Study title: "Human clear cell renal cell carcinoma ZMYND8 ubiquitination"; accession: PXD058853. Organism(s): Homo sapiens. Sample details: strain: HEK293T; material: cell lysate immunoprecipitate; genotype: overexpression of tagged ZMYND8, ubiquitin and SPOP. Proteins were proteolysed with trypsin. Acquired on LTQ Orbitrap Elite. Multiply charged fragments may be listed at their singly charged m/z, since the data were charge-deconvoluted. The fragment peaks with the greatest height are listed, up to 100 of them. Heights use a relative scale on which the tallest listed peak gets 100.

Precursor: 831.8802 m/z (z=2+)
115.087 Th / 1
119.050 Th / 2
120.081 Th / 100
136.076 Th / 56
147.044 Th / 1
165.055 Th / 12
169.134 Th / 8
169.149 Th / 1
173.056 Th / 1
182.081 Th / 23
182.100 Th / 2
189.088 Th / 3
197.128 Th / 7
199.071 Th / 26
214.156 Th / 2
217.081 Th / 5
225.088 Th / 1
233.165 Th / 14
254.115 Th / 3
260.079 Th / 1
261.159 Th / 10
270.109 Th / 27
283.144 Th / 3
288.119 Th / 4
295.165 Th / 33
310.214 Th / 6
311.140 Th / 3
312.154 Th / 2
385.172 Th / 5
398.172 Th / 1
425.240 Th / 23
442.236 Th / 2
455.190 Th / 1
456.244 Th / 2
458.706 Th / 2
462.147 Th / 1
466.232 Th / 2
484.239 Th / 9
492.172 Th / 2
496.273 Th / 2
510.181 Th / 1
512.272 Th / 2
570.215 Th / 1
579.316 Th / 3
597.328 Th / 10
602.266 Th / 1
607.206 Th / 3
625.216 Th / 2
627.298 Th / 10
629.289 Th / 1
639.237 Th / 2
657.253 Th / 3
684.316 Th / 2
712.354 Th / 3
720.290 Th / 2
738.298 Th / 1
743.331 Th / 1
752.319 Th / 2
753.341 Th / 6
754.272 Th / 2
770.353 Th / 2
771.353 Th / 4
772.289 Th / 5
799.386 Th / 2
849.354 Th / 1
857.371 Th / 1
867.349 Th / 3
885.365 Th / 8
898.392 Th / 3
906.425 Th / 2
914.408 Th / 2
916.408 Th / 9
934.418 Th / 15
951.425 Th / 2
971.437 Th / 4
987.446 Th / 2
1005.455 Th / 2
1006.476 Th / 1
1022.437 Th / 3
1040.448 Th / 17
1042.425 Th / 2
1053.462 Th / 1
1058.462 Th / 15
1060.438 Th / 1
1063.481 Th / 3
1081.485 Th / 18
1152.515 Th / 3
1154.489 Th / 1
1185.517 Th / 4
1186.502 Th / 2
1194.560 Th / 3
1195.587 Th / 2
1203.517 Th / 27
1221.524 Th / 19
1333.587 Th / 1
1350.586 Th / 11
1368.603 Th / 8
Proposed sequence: DTAPVLDSDGSYFIY - 99%
Mods: none; Calculated monoisotopic mass: 1661.7461 Da; Error: -0.1 ppm; Share of listed intensity explained: 75%; Cleavages seen: 13 of 14; Termini: one end was not made by the enzyme; Residues the ladder does not order: D1-T2
Identified fragments:
182.081  y1
295.165  y2
442.236  y3
951.425  y8
217.081  b2
288.119  b3
385.172  b4
484.239  b5
597.328  b6
712.354  b7
799.386  b8
914.408  b9
971.437  b10
1058.462  b11
1221.524  b12
1368.603  b13
199.071  b2-H2O
270.109  b3-H2O
466.232  b5-H2O
579.316  b6-H2O
1040.448  b11-H2O
1203.517  b12-H2O
1350.586  b13-H2O
189.088  a2
456.244  a5
169.134  internal PV-CO
173.056  internal DG
197.128  internal PV
233.165  internal FI-CO
261.159  internal FI
283.144  internal YF-CO
310.214  internal PVL
311.140  internal YF
398.172  internal SYF
425.240  internal PVLD
455.190  internal GSYF
512.272  internal PVLDS
627.298  internal PVLDSD
120.081  imm(F)
136.076  imm(Y)